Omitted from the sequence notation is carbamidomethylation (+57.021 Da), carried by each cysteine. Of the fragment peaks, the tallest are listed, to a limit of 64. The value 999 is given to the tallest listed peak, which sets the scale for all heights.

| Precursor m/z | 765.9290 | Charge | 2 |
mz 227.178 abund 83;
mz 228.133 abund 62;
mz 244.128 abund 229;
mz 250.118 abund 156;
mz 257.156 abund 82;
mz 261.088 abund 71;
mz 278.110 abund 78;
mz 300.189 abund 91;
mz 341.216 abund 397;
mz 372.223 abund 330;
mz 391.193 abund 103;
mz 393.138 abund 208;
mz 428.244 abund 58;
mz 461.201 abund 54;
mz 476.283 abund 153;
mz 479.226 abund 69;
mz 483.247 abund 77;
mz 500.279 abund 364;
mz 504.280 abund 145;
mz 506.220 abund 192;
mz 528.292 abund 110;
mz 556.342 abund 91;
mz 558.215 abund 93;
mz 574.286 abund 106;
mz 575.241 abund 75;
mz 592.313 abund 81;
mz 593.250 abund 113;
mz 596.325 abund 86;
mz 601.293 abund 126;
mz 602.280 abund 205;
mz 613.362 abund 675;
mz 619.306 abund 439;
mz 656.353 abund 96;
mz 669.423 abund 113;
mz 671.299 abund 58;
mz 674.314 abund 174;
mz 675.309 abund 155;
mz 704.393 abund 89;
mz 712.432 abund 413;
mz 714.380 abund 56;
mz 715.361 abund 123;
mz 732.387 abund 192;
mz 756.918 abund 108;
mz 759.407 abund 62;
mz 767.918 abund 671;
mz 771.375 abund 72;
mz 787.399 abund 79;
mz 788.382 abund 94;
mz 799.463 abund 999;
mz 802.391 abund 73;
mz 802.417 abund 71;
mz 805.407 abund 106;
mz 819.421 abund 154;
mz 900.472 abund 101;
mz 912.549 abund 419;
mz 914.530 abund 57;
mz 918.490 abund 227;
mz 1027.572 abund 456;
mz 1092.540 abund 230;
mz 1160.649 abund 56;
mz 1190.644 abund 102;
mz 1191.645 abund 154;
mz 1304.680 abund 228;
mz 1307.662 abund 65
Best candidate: LLNYDLSVLQKPQ (0.99)
Modified residues: none; Molecular formula: C70H115N17O21; Theoretical neutral mass: 1529.8453 Da; Intensity explained: 68%; Backbone bonds with an ion: 10 of 12; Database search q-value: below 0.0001; Termini: one end was not made by the enzyme; Order not fixed by the main ion series: P12-Q13
Peaks accounted for: 244.13 -> y2; 372.22 -> y3; 500.28 -> y4; 613.36 -> y5; 712.43 -> y6; 799.46 -> y7; 912.55 -> y8; 1027.57 -> y9; 1190.64 -> y10; 1304.68 -> y11; 341.22 -> b3; 504.28 -> b4; 619.31 -> b5; 732.39 -> b6; 819.42 -> b7; 918.49 -> b8; 601.29 -> b5-H2O; 602.28 -> b5-NH3; 714.38 -> b6-H2O; 715.36 -> b6-NH3; 802.39 -> b7-NH3; 900.47 -> b8-H2O; 476.28 -> a4; 704.39 -> a6; 756.92 -> precursor-H2O^2; 228.13 -> int LN; 250.12 -> int NY-CO; 278.11 -> int NY; 300.19 -> int LSV; 391.19 -> int LNY; 393.14 -> int NYD; 506.22 -> int LNYD

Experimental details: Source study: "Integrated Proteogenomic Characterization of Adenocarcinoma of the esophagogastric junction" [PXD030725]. Organism(s): Homo sapiens. Conditions of this sample: material: esophagogastric junction tissue. Cleaved with trypsin. Source instrument: autoflex.